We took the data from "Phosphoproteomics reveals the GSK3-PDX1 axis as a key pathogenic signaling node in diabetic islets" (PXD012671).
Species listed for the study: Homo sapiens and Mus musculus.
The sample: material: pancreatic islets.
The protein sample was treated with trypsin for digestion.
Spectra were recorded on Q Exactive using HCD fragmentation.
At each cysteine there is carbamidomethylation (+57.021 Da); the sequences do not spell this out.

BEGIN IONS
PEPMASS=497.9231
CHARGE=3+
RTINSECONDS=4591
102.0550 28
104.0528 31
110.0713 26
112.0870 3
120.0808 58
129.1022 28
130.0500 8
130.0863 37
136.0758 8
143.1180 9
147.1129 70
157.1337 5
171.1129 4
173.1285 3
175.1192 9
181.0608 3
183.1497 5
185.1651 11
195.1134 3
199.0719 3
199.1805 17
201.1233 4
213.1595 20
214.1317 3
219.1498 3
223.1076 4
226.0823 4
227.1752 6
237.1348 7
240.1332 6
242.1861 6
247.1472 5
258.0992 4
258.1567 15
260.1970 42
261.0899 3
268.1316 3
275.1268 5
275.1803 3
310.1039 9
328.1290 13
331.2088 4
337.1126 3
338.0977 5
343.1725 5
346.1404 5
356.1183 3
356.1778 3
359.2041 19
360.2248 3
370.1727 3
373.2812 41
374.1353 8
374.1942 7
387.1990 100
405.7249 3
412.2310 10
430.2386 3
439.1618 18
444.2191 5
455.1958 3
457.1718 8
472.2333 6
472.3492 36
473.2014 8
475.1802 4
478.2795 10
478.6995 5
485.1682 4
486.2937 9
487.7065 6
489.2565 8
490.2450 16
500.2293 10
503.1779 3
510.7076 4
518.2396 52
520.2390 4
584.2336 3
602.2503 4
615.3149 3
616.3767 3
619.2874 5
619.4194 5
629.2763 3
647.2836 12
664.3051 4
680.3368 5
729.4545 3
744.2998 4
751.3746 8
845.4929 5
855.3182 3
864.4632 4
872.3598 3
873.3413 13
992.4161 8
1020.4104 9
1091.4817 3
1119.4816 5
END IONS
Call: RTEMEN(-nh3)EFVLIK
Reliability: 75%
Measured neutral mass: 1490.747 Da
Peak assignments: [(387.1990, "b3"), (147.1129, "y1"), (120.0808, "imm. F"), (518.2396, "b4"), (260.1970, "y2"), (373.2812, "y3"), (130.0863, "y1-NH3"), (472.3492, "y4"), (104.0528, "imm. M"), (102.0550, "imm. E"), (129.1022, "y1-H2O"), (213.1595, "int. VL"), (359.2041, "a3"), (199.1805, "int. LI-CO"), (490.2450, "a4"), (258.1567, "b2"), (873.3413, "b7"), (647.2836, "b5"), (185.1651, "int. VL-CO"), (500.2293, "b4-H2O"), (1020.4104, "b8"), (992.4161, "a8"), (473.2014, "int. N(-nh3)EFV"), (374.1353, "int. N(-nh3)EF"), (227.1752, "int. LI"), (242.1861, "y2-H2O"), (1119.4816, "b9"), (619.2874, "a5"), (619.4194, "y5"), (510.7076, "b8++"), (744.2998, "b6"), (503.1779, "int. EN(-nh3)EF"), (629.2763, "b5-H2O"), (261.0899, "int. EM"), (370.1727, "b3-NH3"), (112.0870, "imm. R-NH3"), (1091.4817, "a9")]